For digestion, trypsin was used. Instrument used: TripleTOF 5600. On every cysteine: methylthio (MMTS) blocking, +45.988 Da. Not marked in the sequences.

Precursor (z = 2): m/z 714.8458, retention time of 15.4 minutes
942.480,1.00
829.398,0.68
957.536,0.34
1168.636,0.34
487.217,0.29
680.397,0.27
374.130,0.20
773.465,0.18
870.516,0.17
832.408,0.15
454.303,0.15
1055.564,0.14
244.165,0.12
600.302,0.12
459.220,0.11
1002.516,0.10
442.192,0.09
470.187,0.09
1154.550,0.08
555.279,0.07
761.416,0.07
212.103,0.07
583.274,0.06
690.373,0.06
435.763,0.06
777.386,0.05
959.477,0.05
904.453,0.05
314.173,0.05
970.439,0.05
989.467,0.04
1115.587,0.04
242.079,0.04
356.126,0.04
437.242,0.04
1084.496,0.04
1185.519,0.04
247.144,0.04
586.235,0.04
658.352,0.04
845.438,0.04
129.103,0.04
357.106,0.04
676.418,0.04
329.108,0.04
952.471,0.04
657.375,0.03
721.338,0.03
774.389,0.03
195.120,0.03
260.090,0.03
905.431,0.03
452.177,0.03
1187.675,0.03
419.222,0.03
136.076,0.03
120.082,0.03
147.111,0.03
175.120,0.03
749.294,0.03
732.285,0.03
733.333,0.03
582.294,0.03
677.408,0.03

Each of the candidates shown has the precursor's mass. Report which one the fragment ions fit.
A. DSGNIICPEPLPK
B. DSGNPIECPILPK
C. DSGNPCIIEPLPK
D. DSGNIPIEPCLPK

The answer is DSGNIICPEPLPK, option A.

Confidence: 99%
Labelled peaks:
129.10 y1-H2O
147.11 y1
242.08 b3-H2O
244.17 y2
260.09 b3
356.13 b4-H2O
357.11 b4-NH3
374.13 b4
437.24 internal PEPL
454.30 y4
459.22 a5
470.19 b5-NH3
487.22 b5
582.29 b6-H2O
583.27 b6-NH3
600.30 b6
680.40 y6
749.29 b7
829.40 y7
942.48 y8
1055.56 y9
1185.52 b11